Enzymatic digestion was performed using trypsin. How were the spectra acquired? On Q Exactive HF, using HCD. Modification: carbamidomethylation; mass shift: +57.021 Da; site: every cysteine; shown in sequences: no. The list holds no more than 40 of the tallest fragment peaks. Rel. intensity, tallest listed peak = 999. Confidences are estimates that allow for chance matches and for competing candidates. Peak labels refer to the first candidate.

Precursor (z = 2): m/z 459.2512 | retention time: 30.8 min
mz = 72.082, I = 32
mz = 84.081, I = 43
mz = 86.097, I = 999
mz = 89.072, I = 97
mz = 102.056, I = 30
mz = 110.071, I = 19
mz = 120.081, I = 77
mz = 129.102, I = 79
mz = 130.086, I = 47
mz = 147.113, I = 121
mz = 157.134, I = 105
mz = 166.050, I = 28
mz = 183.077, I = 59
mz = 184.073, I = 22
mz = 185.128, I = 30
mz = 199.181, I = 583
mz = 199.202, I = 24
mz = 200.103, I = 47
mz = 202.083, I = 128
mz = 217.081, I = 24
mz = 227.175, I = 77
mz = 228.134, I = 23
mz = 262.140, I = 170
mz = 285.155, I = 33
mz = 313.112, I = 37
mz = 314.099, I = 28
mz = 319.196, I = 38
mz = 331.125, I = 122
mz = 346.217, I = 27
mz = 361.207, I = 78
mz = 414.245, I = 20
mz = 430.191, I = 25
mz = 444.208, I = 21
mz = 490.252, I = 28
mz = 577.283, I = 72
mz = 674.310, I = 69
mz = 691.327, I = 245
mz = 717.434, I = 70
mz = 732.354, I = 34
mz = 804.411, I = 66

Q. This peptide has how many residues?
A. 8 residues in total.

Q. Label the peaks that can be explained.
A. 147.113 [y1 +K], 262.140 [y2 +D], 361.207 [y3 +V], 490.252 [y4 +E], 577.283 [y5 +S], 691.327 [y6 +N], 804.411 [y7 +I], 227.175 [b2 +LI], 129.102 [y1-H2O], 130.086 [y1-NH3], 199.181 [a2], 184.073 [int(NS-H2O)], 202.083 [int(NS)], 217.081 [int(SE)], 228.134 [int(IN)], 313.112 [int(NSE-H2O)], 331.125 [int(NSE)], 430.191 [int(NSEV)], 444.208 [int(INSE)], 72.082 [imm. V], 84.081 [imm. K-NH3], 86.097 [imm. L/I], 102.056 [imm. E]

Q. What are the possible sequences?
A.
* LINSEVDK | 0.99

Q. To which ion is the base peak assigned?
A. m/z 86.097 corresponds to imm. L/I, i.e. the immonium ion of leucine or isoleucine.

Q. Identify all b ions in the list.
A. b2.